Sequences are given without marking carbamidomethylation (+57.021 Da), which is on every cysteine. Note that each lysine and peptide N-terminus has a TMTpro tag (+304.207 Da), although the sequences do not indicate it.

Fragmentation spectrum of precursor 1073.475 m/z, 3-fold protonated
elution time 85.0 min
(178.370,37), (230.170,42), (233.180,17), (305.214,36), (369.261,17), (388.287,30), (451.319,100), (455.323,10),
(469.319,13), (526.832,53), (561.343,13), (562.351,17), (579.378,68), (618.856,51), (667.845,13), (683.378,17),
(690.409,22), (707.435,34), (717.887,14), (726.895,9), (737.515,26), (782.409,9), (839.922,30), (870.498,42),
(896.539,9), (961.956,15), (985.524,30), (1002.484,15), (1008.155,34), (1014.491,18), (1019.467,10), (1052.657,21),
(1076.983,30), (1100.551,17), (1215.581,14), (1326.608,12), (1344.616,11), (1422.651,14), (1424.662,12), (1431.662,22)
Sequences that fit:
  KSLDS[Phospho]DES[Phospho]EDEDDDYQQK (prob. 99%)
Mods: phosphorylation on S5 and phosphorylation on S8
Chemical formula: C109[13C]21H205N25[15N]6O58P2
Monoisotopic mass: 3217.4047 Da
Matched intensity: 62%
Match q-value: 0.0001
Protein match: 28 kDa heat- and acid-stable phosphoprotein (Pdap1, Q3UHX2)
Position in protein: 56-73
Taxon: Mus musculus
Peak annotations: y1 +K (451.319), y2 +Q (579.378), y3 +Q (707.435), y4 +Y (870.498), y5 +D (985.524), y6 +D (1100.551), y7 +D (1215.581), y8 +E (1344.616), b1 +K (737.515), b1 2+ (369.261), b3 2+ +SL (469.319), b4 +D (1052.657), b4 2+ (526.832), b6 2+ +S[Phospho]D (667.845), y2-NH3 (562.351), y3-NH3 (690.409), y8-H2O (1326.608), b5-H3PO4 2+ (561.343), b6-H3PO4 2+ (618.856), b7-H3PO4 2+ (683.378), intact tag (305.214)

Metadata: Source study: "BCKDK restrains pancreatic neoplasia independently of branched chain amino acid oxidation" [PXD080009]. The sample originates from Mus musculus. Sample details: material: pancreas tissue; extract: phosphopeptide enrichment (Fe-NTA). Digestion protease: trypsin. Note that the data were acquired on Orbitrap Fusion Lumos with HCD fragmentation.